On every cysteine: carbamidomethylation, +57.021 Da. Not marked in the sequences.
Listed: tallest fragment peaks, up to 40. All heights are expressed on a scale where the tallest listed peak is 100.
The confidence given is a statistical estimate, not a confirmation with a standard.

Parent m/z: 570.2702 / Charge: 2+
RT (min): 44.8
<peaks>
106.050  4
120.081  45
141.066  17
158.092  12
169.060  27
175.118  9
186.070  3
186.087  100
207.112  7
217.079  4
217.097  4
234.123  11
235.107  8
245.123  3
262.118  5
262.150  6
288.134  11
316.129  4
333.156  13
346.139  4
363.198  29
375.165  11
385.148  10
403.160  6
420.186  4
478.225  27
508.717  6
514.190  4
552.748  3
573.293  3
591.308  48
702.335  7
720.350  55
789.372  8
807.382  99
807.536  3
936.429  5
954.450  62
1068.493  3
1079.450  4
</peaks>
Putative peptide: ANFSELDTSR
Certainty: 99%
Monoisotopic mass: 1138.5255 Da; Matched intensity: 88%; Cleavages seen: 9 of 9; Order not fixed by the main ion series: none
Fragment matches: b2 at 186.087, y7 at 807.382, y8 at 954.450, y6 at 720.350, y5 at 591.308, F immonium at 120.081, y3 at 363.198, b2-17 at 169.060, y4 at 478.225, b3 at 333.156, a2 at 158.092, internal-NF-28 at 234.123, y1 at 175.118, internal-FS at 235.107, y7-18 at 789.372, y6-18 at 702.335, internal-FS-28 at 207.112, b4-17 at 403.160, y2 at 262.150, internal-NF at 262.118, internal-FS-18 at 217.097, b3-17 at 316.129, b4 at 420.186, internal-SE at 217.079, y9 at 1068.493, y2-17 at 245.123, y5-18 at 573.293

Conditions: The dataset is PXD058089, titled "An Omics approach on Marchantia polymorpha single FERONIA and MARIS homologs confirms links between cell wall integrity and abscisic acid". The biological source of the sample is Marchantia polymorpha. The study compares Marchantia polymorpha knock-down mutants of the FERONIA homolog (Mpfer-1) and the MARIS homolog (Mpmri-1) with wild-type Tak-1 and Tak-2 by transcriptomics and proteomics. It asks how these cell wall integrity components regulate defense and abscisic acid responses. Proteins were digested with trypsin. Precursors were fragmented using HCD; instrument: Q Exactive Plus.